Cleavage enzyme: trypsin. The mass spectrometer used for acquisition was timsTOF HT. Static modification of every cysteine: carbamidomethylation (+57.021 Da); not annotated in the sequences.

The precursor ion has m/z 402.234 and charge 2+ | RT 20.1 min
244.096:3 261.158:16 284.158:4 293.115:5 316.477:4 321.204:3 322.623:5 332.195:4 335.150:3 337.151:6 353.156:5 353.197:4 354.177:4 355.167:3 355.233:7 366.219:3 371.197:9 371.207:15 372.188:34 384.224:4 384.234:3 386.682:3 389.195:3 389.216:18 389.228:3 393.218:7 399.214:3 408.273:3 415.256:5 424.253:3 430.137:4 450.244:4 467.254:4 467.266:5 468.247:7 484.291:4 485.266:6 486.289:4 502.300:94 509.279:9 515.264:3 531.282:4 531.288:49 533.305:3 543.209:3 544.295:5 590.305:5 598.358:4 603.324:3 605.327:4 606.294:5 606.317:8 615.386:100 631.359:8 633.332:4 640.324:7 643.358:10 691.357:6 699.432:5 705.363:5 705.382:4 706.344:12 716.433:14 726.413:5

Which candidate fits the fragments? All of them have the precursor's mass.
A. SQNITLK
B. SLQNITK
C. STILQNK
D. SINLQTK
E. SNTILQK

C
b and y ions matched: 1 for A, 1 for B, 6 for C, 1 for D and 1 for E.

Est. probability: 99%
Peak assignments: y2 261.16; b3-H2O 284.16; int ILQ 355.23; y3-H2O 371.21; y3-NH3 372.19; y3 389.22; b4 415.26; y4-H2O 484.29; y4 502.30; y5-NH3 598.36; y5 615.39; y6 716.43